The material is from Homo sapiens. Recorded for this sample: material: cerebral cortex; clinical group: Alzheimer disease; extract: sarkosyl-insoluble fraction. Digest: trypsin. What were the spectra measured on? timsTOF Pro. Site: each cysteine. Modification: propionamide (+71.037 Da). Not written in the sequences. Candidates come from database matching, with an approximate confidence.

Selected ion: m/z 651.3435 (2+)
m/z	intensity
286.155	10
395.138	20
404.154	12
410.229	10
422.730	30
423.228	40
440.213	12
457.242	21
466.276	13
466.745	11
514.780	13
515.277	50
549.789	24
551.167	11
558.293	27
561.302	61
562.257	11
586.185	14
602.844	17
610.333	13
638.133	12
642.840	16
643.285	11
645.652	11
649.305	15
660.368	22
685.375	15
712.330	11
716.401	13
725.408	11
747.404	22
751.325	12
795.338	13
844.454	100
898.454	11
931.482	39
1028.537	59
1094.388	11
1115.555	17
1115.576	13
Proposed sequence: SVSPSPSVLSEGR (confidence 0.99)
Intensity explained: 49% | Cleavages seen: 7 of 12 | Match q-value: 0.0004 | Source protein: Calcium-dependent secretion activator 2 (CADPS2, Q86UW7) | Residues: 56-68 | Measured neutral mass: 1300.672 Da | Stretches of unproven order: S1-V2, L9-R13
Fragment matches:
422.730: y8²⁺
440.213: b5-H2O
457.242: y9-H2O²⁺
514.780: y10²⁺
558.293: y11²⁺
561.302: y5
660.368: y6
747.404: y7
844.454: y8
931.482: y9
1028.537: y10
1115.576: y11